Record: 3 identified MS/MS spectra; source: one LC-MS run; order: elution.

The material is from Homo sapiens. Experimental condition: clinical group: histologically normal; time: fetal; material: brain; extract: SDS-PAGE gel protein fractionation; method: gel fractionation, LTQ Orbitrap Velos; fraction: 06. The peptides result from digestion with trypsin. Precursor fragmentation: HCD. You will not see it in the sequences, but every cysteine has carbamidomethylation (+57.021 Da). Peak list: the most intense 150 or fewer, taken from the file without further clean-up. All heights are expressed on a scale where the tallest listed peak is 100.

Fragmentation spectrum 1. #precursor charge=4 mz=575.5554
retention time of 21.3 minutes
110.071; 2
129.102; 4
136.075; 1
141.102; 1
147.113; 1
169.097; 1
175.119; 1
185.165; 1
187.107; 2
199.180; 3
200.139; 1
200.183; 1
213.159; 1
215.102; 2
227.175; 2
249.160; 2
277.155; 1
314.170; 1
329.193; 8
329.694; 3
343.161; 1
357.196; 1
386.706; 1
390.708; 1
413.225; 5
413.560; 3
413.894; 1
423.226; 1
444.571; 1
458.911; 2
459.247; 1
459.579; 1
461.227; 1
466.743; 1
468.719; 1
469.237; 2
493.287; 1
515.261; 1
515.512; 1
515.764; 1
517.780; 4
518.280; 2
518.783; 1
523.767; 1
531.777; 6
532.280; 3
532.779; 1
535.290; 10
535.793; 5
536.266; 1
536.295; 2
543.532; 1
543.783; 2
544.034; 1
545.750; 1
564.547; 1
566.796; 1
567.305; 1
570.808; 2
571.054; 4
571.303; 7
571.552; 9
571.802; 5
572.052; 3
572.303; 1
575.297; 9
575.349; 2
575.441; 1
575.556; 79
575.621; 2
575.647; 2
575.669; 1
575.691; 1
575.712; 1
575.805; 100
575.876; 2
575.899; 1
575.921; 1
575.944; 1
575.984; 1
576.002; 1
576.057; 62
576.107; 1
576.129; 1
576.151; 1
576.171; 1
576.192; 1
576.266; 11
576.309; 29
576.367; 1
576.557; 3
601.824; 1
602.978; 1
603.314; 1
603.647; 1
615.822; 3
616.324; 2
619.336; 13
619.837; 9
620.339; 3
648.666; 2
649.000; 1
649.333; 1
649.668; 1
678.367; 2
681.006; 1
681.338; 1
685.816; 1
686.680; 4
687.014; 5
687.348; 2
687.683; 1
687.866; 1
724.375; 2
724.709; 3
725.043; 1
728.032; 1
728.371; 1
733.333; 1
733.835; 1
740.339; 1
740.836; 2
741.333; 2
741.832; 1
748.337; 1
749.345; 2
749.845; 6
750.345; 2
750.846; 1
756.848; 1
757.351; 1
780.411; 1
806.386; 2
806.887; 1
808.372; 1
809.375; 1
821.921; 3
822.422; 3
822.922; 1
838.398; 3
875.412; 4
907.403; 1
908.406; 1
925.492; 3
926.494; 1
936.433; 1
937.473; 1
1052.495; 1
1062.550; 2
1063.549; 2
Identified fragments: y1 175.119, y6^2 329.193, y7^2 386.706, y10^2 535.290, y10^3 357.196, y11^2 570.808, y12^2 619.336, y12^3 413.225, y13^2 687.866, y13^3 458.911, y17^3 602.978, y18^3 648.666, y19^3 686.680, y19^4 515.261, y20^3 724.375, y20^4 543.532, b4 493.287, b8 925.492, b9 1062.550, b9^2 531.777, b11^2 615.822, b15^2 821.921, prec-18^4 571.054, prec-17^4 571.303, prec^4 575.556, internal PA-28 141.102, internal PA 169.097, internal VN(deam)-28 187.107, internal VN(deam) 215.102, Imm-H 110.071, y6^2 iso1 329.694, y12^3 iso1 413.560, y12^3 iso2 413.894, y13^3 iso1 459.247, y13^3 iso2 459.579, y19^4 iso1 515.512, y19^4 iso2 515.764, b9^2 iso1 532.280, b9^2 iso2 532.779, y10^2 iso1 535.793, y10^2 iso2 536.295, y20^4 iso1 543.783, y20^4 iso2 544.034, prec-17^4 iso1 571.552, prec-17^4 iso2 571.802, prec-17^4 iso3 572.052, y17^3 iso1 603.314, y17^3 iso2 603.647, b11^2 iso1 616.324, y12^2 iso1 619.837, y12^2 iso2 620.339, y18^3 iso1 649.000, y18^3 iso2 649.333, y18^3 iso3 649.668, y19^3 iso1 687.014, y19^3 iso2 687.348, y19^3 iso3 687.683, y20^3 iso1 724.709, y20^3 iso2 725.043, b15^2 iso1 822.422, b15^2 iso2 822.922, b8 iso1 926.494, b9 iso1 1063.549
Suggested sequence: KINHFLGDHPAPTVN(deam)GTRPAR [99%]
Elemental formula: C101H159N33O29; Protein match: Kinesin-like protein KIF21B (KIF21B, O75037)

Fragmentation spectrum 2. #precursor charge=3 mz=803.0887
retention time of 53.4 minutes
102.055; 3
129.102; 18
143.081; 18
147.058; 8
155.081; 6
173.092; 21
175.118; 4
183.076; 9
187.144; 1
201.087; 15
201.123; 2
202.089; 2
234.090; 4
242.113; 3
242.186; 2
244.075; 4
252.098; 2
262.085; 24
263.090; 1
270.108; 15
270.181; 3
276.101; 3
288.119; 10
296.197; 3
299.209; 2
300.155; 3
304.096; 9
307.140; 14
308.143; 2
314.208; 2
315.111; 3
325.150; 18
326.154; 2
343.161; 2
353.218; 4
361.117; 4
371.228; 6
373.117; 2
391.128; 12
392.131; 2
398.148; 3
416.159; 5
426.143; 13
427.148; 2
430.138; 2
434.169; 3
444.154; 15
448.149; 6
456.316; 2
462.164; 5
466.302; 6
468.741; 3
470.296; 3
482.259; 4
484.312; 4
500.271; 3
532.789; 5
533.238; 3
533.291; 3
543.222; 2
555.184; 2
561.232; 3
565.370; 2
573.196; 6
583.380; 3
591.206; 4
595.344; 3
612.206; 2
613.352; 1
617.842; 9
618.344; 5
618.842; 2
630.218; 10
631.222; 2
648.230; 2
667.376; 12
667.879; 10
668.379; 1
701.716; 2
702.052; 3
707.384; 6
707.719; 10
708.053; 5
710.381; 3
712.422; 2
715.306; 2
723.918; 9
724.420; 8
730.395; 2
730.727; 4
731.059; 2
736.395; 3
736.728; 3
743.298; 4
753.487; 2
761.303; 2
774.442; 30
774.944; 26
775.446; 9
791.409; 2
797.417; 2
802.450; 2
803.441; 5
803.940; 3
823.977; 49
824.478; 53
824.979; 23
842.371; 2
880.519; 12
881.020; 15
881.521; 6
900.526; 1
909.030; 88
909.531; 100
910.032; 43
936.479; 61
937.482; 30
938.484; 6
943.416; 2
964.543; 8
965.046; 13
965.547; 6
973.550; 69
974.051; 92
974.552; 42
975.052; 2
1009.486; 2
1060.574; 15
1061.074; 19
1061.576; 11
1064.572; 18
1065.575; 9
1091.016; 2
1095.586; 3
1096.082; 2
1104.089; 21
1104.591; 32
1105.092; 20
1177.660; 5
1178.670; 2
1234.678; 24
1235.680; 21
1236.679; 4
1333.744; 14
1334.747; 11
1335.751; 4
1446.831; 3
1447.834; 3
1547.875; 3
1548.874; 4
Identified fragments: y1 175.118, y6 710.381, y8 936.479, y8^2 468.741, y9 1064.572, y9^2 532.789, y10 1177.660, y11 1234.678, y11^2 617.842, y12 1333.744, y12^2 667.376, y13 1446.831, y13^2 723.918, y14 1547.875, y14^2 774.442, y15^2 823.977, y16^2 880.519, y17^2 909.030, y18^2 973.550, b4 462.164, b5 591.206, b6 648.230, b14^2 736.395, y18-18^2 964.543, y18-17^2 965.046, b4-18 444.154, b5-18 573.196, b6-18 630.218, b7-18 743.298, b8-18 842.371, b9-18 943.416, a4 434.169, prec-17^3 797.417, internal VT 201.123, internal LK 242.186, internal GIV 270.181, internal IVT-18 296.197, internal GLK 299.209, internal EGI 300.155, internal IVT 314.208, internal GIVT 371.228, Imm-E 102.055, y9^2 iso1 533.291, y11^2 iso1 618.344, y11^2 iso2 618.842, b6-18 iso1 631.222, y12^2 iso1 667.879, y12^2 iso2 668.379, y13^2 iso1 724.420, y14^2 iso1 774.944, y14^2 iso2 775.446, y15^2 iso1 824.478, y15^2 iso2 824.979, y16^2 iso1 881.020, y16^2 iso2 881.521, y17^2 iso1 909.531, y17^2 iso2 910.032, y8 iso1 937.482, y8 iso2 938.484, y18-17^2 iso1 965.547, y18^2 iso1 974.051, y18^2 iso2 974.552, y18^2 iso3 975.052, y9 iso1 1065.575, y10 iso1 1178.670, y11 iso1 1235.680, y11 iso2 1236.679, y12 iso1 1334.747, y12 iso2 1335.751, y13 iso1 1447.834, y14 iso1 1548.874
Suggested sequence: (carb)-EASMEGIVTIVGLKPETTYAVR [99%]
Elemental formula: C105H175N27O35S; Protein match: Neural cell adhesion molecule 1 (NCAM1, P13591)

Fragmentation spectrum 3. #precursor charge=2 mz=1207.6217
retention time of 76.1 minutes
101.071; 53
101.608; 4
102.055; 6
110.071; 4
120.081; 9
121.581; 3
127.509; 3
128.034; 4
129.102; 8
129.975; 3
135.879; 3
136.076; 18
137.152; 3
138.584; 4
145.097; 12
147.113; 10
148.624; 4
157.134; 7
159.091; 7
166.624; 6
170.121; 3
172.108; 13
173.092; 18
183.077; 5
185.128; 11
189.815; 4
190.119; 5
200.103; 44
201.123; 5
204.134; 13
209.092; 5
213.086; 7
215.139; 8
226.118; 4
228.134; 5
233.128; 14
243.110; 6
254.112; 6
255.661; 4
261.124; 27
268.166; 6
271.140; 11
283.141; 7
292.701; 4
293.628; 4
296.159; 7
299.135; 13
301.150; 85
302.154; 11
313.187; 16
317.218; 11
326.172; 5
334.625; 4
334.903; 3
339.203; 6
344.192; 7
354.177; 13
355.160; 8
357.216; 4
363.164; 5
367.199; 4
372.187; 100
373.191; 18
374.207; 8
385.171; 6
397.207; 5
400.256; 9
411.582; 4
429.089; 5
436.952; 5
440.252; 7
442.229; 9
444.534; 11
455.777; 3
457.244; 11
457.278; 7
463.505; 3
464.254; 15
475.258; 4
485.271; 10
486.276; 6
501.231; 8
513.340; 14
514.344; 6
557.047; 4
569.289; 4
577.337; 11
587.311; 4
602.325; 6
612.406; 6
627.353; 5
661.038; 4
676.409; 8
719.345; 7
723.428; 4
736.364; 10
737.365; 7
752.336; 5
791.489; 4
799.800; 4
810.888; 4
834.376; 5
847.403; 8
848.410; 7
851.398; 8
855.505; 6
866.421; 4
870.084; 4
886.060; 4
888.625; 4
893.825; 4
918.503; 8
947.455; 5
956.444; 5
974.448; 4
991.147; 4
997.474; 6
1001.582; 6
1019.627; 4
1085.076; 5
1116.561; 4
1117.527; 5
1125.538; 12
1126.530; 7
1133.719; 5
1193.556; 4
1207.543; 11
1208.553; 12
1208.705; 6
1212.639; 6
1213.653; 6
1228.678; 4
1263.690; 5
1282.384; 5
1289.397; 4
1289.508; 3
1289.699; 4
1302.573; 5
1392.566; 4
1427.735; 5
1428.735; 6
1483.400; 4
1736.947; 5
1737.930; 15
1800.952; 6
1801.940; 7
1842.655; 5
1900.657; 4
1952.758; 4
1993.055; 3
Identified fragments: y1 147.113, y2 204.134, y3 317.218, y4 464.254, y5 577.337, y6 676.409, y8 918.503, y10 1212.639, y12 1427.735, b2 173.092, b3 301.150, b4 372.187, b5 485.271, y1-18 129.102, y4-64 400.256, y5-64 513.340, y6-64 612.406, y9-64 1001.582, y15-64 1736.947, b3-18 283.141, b4-18 354.177, b4-17 355.160, a2 145.097, a4 344.192, a5 457.278, internal AQA 271.140, internal QAI 313.187, internal TNF 363.164, internal PYI 374.207, internal QAIE 442.229, internal PYITNF 736.364, Imm-Q 101.071, Imm-E 102.055, Imm-F 120.081, Imm-Y 136.076, b3 iso1 302.154, b4 iso1 373.191, b5 iso1 486.276, y5-64 iso1 514.344, internal PYITNF iso1 737.365, y10 iso1 1213.653, y12 iso1 1428.735
Suggested sequence: TAQAIEPYITNFFNQVLM(ox)LGK [99%]
Elemental formula: C111H172N26O32S; Protein match: Sister chromatid cohesion protein PDS5 homolog B (PDS5B, Q9NTI5)